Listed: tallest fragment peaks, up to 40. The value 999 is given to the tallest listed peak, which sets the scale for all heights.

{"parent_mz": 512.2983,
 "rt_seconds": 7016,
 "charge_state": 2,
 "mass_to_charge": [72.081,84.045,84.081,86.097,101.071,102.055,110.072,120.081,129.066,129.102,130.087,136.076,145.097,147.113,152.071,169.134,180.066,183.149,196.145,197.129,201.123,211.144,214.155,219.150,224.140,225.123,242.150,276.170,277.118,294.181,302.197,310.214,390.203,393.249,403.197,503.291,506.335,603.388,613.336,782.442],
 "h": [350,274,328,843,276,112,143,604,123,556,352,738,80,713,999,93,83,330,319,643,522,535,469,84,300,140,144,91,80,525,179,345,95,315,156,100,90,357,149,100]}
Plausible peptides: unassigned
Observed mass: 1022.582 Da

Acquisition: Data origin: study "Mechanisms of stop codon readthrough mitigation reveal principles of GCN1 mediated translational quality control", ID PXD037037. Organisms in this study: Caenorhabditis elegans and Homo sapiens. Protease used: trypsin. Spectra were recorded on Q Exactive HF using HCD fragmentation.